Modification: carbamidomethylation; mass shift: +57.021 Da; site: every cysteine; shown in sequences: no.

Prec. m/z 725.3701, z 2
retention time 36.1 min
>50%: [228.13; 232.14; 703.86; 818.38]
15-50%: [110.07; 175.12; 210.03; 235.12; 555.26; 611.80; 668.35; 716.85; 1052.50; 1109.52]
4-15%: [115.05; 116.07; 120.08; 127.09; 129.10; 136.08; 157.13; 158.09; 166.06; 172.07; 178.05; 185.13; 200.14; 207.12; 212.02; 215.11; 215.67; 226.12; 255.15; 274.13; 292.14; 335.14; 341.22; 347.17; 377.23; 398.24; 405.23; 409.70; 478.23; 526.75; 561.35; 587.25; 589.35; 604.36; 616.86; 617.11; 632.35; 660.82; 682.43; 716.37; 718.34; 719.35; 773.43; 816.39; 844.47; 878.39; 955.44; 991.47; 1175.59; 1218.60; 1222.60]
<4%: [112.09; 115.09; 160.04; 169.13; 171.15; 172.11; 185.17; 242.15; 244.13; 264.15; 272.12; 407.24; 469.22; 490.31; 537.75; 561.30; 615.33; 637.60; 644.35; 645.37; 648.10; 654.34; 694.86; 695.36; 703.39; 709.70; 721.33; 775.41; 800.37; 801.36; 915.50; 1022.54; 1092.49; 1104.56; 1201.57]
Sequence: (carb)-ALLGPHPCTIDGR, fairly confident
Modifications: carbamylation on the N-terminus
Chemical formula: C61H100N20O19S
Matched intensity: 65%
Bond coverage: 11 of 12
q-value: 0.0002
Taxon: Candidatus Nitrospira
Order not fixed by the main ion series: T9-I10
What each peak is: {"818.38": "y7", "232.14": "y2", "228.13": "b2", "1109.52": "y10", "555.26": "y10++", "611.80": "y11++", "1052.50": "y9", "110.07": "imm. H", "235.12": "internal-PH", "175.12": "y1", "668.35": "y12++", "716.85": "parent-NH3++", "526.75": "y9++", "292.14": "internal-GPH", "478.23": "y8++", "341.22": "b3", "207.12": "internal-PH-CO", "1222.60": "y11", "955.44": "y8", "632.35": "b6", "1218.60": "b11", "398.24": "b4", "200.14": "a2", "158.09": "y1-NH3", "215.11": "y2-NH3", "405.23": "internal-LGPH", "587.25": "internal-PCTID", "115.05": "b1", "604.36": "a6", "347.17": "y3", "716.37": "parent-H2O++", "409.70": "y7++", "561.30": "y5", "721.33": "y6", "112.09": "imm. R-NH3", "801.36": "y7-NH3", "469.22": "y8-H2O++", "1092.49": "y10-NH3", "800.37": "y7-H2O"}

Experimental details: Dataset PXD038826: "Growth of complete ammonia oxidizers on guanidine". Taxonomy: Candidatus Nitrospira inopinata. Cleavage enzyme: trypsin. Spectra were recorded on Q Exactive HF using HCD fragmentation.